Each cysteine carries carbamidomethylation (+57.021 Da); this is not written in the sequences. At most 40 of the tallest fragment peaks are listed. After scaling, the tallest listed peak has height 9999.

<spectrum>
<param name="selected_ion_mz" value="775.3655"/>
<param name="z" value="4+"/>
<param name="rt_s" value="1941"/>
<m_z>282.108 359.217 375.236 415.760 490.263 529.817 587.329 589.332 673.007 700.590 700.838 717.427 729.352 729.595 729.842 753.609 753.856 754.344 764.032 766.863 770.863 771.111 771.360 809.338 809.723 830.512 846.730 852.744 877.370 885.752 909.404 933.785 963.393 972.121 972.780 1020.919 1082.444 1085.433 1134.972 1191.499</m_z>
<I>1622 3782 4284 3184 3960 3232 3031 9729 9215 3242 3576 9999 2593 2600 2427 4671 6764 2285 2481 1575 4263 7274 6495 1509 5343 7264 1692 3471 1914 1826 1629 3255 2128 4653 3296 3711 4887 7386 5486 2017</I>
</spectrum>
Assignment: SPDGSVEHTGDNRTGAGDGDDEVIKVDLSR (prob. 99%)
Modified residues: none | Formula: C124H200N40O53 | Backbone bonds with an ion: 17 of 29 | Order not shown by the fragments: G4-S5, T9-D11, N12-D18, G19-D20, L28-R30
Assigned peaks:
b(3)-H2O+: 282.108
y(6)++: 359.217
y(3)+: 375.236
y(7)++: 415.760
y(4)+: 490.263
y(9)++: 529.817
y(10)++: 587.329
y(5)+: 589.332
y(19)+++: 673.007
y(27)++++: 700.590
y(27)++++ 13C: 700.838
y(6)+: 717.427
y(29)++++: 753.609
y(29)++++ 13C: 753.856
y(22)+++: 764.032
precursor-H2O++++: 770.863
precursor-NH3++++: 771.111
precursor-NH3++++ 13C: 771.360
b(8)+: 809.338
y(23)+++: 809.723
y(7)+: 830.512
y(24)+++: 852.744
b(18)++: 877.370
y(25)+++: 885.752
y(27)+++: 933.785
b(20)++: 963.393
y(28)+++: 972.121
b(21)++: 1020.919
b(11)+: 1082.444
b(22)++: 1085.433
b(23)++: 1134.972
b(24)++: 1191.499

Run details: The sample originates from Burkholderia sp. H5.7(2011). Sample details: strain: SRS-46; genome: SAMN08567954; material: cells; treatment: uranyl nitrate; dose: 1000 µM uranium; time: 1 day; medium: 4 M medium with 0.04% yeast extract. Protein digestion was performed with trypsin. The instrument was Q Exactive.